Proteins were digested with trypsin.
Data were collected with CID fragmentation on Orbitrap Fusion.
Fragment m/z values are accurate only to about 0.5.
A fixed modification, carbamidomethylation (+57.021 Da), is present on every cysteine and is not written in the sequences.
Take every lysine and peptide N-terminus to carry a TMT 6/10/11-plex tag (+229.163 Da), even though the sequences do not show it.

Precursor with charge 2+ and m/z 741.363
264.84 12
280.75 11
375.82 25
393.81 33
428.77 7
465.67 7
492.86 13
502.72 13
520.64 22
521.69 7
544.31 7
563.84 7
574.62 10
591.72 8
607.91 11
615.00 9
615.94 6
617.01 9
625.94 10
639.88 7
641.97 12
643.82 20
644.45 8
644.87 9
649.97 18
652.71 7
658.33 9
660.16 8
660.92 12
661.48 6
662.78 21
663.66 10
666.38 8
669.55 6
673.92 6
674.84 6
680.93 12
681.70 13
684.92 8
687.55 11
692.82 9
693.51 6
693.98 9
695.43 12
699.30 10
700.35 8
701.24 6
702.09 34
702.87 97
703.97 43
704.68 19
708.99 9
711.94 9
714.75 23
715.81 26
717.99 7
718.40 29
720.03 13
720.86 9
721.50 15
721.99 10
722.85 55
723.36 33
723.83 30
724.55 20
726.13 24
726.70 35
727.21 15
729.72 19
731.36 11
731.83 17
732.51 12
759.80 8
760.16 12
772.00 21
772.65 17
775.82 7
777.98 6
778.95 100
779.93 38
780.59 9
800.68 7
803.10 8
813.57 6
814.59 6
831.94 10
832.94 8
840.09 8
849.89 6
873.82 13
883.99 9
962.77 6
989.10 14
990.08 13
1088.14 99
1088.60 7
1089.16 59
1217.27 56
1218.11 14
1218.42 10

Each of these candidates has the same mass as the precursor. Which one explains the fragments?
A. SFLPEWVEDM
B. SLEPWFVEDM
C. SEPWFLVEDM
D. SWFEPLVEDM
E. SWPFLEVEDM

Option D. Match counts for b and y ions: 8 for A, 7 for B, 7 for C, 10 for D and 6 for E.

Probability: 85%
What each peak is: y(2) (264.84), y(3) (393.81), y(4) (492.86), b(3) (649.97), y(6)-H2O (684.92), y(6) (702.87), y(6) M+1 (703.97), b(4) (778.95), b(4) M+1 (779.93), y(7) (831.94), b(6) (989.10), b(7) (1088.14), b(8) (1217.27), b(8) M+1 (1218.11)